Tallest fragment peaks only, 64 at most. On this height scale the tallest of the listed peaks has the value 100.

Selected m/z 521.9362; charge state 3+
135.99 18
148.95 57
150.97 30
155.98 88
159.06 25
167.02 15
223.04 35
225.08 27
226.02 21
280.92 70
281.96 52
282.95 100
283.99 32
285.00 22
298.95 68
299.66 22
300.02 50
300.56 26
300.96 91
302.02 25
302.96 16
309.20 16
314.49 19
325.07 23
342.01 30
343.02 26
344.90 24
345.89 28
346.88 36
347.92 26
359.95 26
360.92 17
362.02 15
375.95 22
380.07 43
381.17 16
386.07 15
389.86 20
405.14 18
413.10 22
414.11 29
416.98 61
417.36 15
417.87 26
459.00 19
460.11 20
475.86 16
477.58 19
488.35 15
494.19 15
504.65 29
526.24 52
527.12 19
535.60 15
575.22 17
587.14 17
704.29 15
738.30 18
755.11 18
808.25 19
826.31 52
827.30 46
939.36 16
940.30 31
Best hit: EIHPDYALVLAWH (very high)
Elemental formula: C75H106N18O19; Calculated mass: 1562.7882 Da; Precursor error: -0.9 ppm; Matched intensity: 25%; Cleavages seen: 7 of 12; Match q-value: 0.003; Protein match: C-methyltransferase (Tery_2265, Q112T1); Termini: one end was not made by the enzyme
Peak identities:
- 135.99: Y immonium
- 155.98: y(1)
- 159.06: W immonium
- 225.08: b(2)-H2O
- 342.01: y(2)
- 380.07: b(3)
- 381.17: b(3) isotope
- 413.10: y(3)
- 414.11: b(7)++
- 526.24: y(4)
- 527.12: y(4) isotope
- 738.30: y(6)
- 808.25: b(7)-H2O
- 826.31: b(7)
- 939.36: b(8)

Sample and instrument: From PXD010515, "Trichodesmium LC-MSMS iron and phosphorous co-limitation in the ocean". Organism(s): Trichodesmium erythraeum IMS101. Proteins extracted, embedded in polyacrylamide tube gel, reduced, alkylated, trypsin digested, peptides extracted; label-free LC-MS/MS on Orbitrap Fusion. Sample details: strain: IMS101. Protein cleavage by trypsin. The peptides were measured on Orbitrap Fusion. MS2 resolution: low (0.5 m/z tolerance).